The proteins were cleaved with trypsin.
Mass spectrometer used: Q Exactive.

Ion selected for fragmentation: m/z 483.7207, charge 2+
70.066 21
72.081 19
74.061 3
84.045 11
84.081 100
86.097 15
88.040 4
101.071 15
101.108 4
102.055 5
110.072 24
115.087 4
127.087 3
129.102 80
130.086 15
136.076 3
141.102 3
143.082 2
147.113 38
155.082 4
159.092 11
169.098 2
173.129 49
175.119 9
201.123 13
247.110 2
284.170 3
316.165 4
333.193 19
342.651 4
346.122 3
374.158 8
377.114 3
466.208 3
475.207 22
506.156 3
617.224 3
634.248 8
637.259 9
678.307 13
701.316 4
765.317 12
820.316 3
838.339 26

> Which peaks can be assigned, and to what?
147.113 = y1 +K | 333.193 = y2 +W | 678.307 = y5 +SEE | 838.339 = y6 +C(cam) | 634.248 = b5 | 129.102 = y1-H2O | 130.086 = y1-NH3 | 316.165 = y2-NH3 | 617.224 = b5-NH3 | 101.108 = a1 | 475.207 = p-NH3^2 | 346.122 = SEE internal | 377.114 = C(cam)SE internal | 506.156 = C(cam)SEE internal | 84.045 = imm. E-H2O | 84.081 = imm. K-NH3 | 102.055 = imm. E | 159.092 = imm. W

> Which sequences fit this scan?
KC(cam)SEEWK
Confidence: strong, 95%